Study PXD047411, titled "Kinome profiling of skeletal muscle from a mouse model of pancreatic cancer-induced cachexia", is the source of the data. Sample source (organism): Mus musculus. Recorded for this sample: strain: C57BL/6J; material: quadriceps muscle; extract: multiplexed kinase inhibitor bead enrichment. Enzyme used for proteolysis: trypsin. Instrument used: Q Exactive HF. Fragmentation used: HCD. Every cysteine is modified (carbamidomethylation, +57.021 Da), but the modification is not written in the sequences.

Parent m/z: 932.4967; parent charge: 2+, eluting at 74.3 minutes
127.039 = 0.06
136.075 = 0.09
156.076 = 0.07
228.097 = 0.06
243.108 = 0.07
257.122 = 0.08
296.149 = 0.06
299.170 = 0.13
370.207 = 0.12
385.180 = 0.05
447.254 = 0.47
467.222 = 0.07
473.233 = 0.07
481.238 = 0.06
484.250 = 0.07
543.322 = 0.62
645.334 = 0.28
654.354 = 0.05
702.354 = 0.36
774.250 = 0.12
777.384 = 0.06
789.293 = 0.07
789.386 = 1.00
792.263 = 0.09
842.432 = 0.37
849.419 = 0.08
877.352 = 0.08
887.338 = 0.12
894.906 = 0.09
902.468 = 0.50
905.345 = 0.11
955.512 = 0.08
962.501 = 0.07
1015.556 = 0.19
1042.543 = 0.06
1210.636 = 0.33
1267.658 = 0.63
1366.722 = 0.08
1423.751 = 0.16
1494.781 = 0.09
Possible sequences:
#1 AINAAGVGPASLPSDPVTAR, high
Mods: none
Elemental formula: C80H134N24O27
Precursor mass error: -3.3 ppm
Bonds covered: 10 of 19
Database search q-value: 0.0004
Protein: Titin (Ttn, A2ASS6)
Species: Mus musculus
Observed mass: 1862.979 Da
Termini: one end was not made by the enzyme
Order not shown by the fragments: A1-N3, P9-A10, P13-D15, P16-R20
Interpreted peaks:
| m/z | ion |
|---|---|
| 1267.66 | y13 |
| 543.32 | y5 |
| 842.43 | y8 |
| 1210.64 | y12 |
| 1423.75 | y15 |
| 299.17 | b3 |
| 370.21 | b4 |
| 1494.78 | y16 |
| 955.51 | y9 |
| 1366.72 | y14 |
| 257.12 | int NAA |
| 481.24 | b6-NH3 |
| 1042.54 | y10 |
| 654.35 | b8 |